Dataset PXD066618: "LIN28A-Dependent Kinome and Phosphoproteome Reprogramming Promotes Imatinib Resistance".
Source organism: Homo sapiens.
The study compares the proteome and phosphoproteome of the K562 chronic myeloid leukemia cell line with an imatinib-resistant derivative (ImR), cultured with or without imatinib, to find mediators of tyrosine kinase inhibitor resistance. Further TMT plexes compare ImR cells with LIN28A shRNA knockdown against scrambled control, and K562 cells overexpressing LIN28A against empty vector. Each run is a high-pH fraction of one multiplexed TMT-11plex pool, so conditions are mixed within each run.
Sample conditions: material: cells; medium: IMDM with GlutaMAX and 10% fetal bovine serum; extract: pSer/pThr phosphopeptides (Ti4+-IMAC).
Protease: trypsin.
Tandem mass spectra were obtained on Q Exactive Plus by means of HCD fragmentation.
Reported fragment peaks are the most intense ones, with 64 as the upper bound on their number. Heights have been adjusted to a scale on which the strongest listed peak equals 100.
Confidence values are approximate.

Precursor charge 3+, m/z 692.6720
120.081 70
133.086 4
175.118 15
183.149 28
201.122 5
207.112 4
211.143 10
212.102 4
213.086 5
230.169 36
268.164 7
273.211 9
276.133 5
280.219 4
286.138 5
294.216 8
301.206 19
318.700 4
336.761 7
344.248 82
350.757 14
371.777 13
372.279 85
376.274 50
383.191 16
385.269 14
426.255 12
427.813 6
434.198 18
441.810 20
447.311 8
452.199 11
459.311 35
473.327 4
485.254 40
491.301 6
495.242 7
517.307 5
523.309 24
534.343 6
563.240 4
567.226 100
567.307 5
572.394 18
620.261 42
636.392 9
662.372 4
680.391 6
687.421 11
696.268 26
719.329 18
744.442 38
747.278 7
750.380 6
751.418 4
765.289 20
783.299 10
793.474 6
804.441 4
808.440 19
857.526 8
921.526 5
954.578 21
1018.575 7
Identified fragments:
y1: 376.274
y2: 523.309
y3: 636.392
y3(2+): 318.700
y4: 751.418
y5: 808.440
y6: 921.526
y7: 1018.575
b1: 301.206
b2: 452.199
b3: 567.226
b4: 696.268
b5: 783.299
y2-CH4SO: 459.311
y3-CH4SO: 572.394
y4-CH4SO: 687.421
y5-CH4SO: 744.442
y6-CH4SO: 857.526
y7-CH4SO: 954.578
b5-H2O: 765.289
a1: 273.211
internal-PLG: 268.164
internal-LGD: 286.138
internal-PLGD: 383.191
immonium F: 120.081
intact tag: 230.169
Rank 1: [+229.1629]-AC[+47.9847]DESFQPLGDIM[+15.9949]K[+229.1629] (90%)
PTMs: a TMT 6/10/11-plex tag on the N-terminus, trioxidation on C2, oxidation on M13 and a TMT 6/10/11-plex tag on K14
Molecular formula: C82[13C]8H144N18[15N]2O31S2
Matched intensity: 52%
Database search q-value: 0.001
Precursor neutral mass: 2074.994 Da
Stretches of unproven order: F6-Q7